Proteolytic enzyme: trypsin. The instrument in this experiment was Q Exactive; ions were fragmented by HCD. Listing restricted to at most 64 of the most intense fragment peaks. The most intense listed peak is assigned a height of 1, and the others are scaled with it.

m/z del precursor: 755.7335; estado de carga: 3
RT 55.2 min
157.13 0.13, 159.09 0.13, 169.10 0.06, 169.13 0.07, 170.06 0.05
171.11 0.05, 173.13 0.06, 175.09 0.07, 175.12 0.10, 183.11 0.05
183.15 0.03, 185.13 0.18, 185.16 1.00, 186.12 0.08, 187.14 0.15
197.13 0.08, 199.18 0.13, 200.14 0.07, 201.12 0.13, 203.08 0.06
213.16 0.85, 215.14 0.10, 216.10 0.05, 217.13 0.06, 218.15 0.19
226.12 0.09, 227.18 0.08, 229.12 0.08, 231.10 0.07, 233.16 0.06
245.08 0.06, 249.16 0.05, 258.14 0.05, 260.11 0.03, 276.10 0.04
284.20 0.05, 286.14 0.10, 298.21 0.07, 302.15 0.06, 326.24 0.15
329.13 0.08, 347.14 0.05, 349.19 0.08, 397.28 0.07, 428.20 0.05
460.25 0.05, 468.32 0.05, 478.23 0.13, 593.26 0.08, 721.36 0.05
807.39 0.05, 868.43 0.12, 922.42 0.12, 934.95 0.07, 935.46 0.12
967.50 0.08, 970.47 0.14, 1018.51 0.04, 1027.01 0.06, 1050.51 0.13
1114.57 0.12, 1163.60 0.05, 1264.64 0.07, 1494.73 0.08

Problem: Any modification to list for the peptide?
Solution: No, there is none to report.

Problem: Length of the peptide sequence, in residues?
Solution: Residues: 21.

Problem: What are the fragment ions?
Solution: 157.13: internal IA-CO; 175.09: internal AM-CO; 185.13: internal IA; 185.16: a2; 187.14: internal TI-CO; 197.13: internal TI-H2O; 199.18: internal II-CO; 200.14: y2-H2O; 201.12: y2-NH3; 203.08: internal AM; 213.16: b2; 215.14: internal TI; 218.15: y2; 227.18: internal II; 229.12: internal ID; 231.10: internal TE; 245.08: internal DE; 260.11: internal AMG; 276.10: internal MGS; 298.21: internal IIA; 326.24: b3; 347.14: internal AMGS; 349.19: y3; 397.28: b4; 478.23: y4; 593.26: y5; 807.39: y7; 922.42: y8; 934.95: y17^2+; 935.46: y17^2+ M+1; 970.47: y18^2+; 1018.51: y19-NH3^2+; 1027.01: y19^2+; 1050.51: y9; 1163.60: y10; 1264.64: y11; 1494.73: y13

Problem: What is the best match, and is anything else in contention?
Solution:
1) VIIAMGSVTETIKDTIDEMAK, 0.99

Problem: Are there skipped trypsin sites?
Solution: 1 left uncut: after K13.